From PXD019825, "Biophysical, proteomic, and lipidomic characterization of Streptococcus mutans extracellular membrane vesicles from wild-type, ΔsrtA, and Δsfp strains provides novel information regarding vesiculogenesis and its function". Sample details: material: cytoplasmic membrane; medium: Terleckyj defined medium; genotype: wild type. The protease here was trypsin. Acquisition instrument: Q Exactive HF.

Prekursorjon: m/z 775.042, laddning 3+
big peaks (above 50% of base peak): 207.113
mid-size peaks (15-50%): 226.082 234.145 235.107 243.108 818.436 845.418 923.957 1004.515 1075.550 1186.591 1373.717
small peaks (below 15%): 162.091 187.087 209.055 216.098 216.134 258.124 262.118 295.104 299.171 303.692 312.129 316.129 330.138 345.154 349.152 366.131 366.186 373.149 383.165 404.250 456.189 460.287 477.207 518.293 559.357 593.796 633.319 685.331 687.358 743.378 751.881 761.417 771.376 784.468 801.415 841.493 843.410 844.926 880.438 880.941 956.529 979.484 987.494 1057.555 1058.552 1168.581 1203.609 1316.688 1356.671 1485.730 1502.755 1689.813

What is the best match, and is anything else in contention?
  SFNQSAWEGLQAWGKDNGLSK - very strong, 99%

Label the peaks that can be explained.
y2+ (234.145), y4+ (404.250), y5+ (518.293), y6+ (633.319), y7+ (761.417), y8+ (818.436), y9+ (1004.515), y10+ (1075.550), y11+ (1203.609), y12+ (1316.688), y13+ (1373.717), y13++ (687.358), y14+ (1502.755), y14++ (751.881), y15++ (844.926), y16++ (880.438), y17++ (923.957), b2+ (235.107), b3+ (349.152), b4+ (477.207), y2-H2O+ (216.134), y8-NH3+ (801.415), y9-NH3+ (987.494), y11-NH3+ (1186.591), y11-NH3++ (593.796), y14-NH3+ (1485.730), a2+ (207.113), internal-QS (216.098), internal-NQ (243.108), internal-AW (258.124), internal-FN (262.118), internal-GLQ (299.171), internal-NQS-H2O (312.129), internal-WE (316.129), internal-NQS (330.138), internal-SAW (345.154), internal-WEG (373.149), y16++ 13C (880.941)

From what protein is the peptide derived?
BMP family protein (lpp, Q4U3W7), residues 51 to 71.

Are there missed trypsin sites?
Yes; the enzyme missed 1, after K15.